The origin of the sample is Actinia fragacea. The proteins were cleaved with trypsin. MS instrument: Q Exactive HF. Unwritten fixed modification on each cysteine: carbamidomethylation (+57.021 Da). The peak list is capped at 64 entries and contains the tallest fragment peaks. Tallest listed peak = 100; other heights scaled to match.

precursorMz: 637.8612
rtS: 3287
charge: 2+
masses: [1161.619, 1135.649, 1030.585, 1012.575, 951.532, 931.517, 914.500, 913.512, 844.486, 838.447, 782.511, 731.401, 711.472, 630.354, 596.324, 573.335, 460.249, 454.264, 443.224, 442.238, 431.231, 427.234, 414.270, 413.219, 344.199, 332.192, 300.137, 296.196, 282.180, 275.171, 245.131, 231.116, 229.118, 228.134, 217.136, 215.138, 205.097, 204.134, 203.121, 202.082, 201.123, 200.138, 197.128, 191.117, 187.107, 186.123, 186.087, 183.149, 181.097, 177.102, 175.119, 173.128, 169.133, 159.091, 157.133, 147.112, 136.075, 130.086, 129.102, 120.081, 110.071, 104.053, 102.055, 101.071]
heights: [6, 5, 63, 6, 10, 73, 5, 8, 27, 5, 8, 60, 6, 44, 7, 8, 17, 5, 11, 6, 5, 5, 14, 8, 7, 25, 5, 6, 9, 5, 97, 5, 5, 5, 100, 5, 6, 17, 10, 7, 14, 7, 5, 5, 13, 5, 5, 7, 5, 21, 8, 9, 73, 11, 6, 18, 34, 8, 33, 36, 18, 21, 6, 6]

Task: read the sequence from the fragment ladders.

Neutral mass 1273.708 Da (precursor m/z 637.8612, 2+).

y series, read from the C-terminus, beginning at water plus a proton (19.018):
y1 147.112: +128.094 = K
y2 204.134: +57.022 = G
y3 275.171: +71.037 = A
y4 332.192: +57.021 = G
y5 460.249: +128.057 = Q
y6 573.335: +113.086 = L/I
y7 630.354: +57.019 = G
y8 731.401: +101.047 = T
y9 844.486: +113.085 = L/I
y10 931.517: +87.031 = S
y11 1030.585: +99.068 = V
y12 1161.619: +131.034 = M
Gap from the last y ion to MH+: 113.10 = L/I

Stepping through the b ions from the N-terminus, beginning from a proton (1.007):
b2 245.131: +244.124 = possibly F + P, or L/I + M (order not shown)
b3 344.199: +99.068 = V
b4 431.231: +87.032 = S

Record: peptide LMVSLTGLQGAGK, matched; mass 1273.706 Da, calculated. The mass differences alone cannot distinguish L from I.

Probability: 99%
Peak assignments: 147.112 = y1 +K, 204.134 = y2 +G, 275.171 = y3 +A, 332.192 = y4 +G, 460.249 = y5 +Q, 573.335 = y6 +L, 630.354 = y7 +G, 731.401 = y8 +T, 844.486 = y9 +L, 931.517 = y10 +S, 1030.585 = y11 +V, 1161.619 = y12 +M, 245.131 = b2 +LM, 344.199 = b3 +V, 431.231 = b4 +S, 129.102 = y1-H2O, 130.086 = y1-NH3, 186.123 = y2-H2O, 187.107 = y2-NH3, 443.224 = y5-NH3, 913.512 = y10-H2O, 1012.575 = y11-H2O, 413.219 = b4-H2O, 217.136 = a2, 173.128 = SL-CO internal, 186.087 = QG internal, 197.128 = LT-H2O internal, 201.123 = SL internal, 203.121 = MV-CO internal, 215.138 = LT internal, 231.116 = MV internal, 101.071 = Imm-Q, 104.053 = Imm-M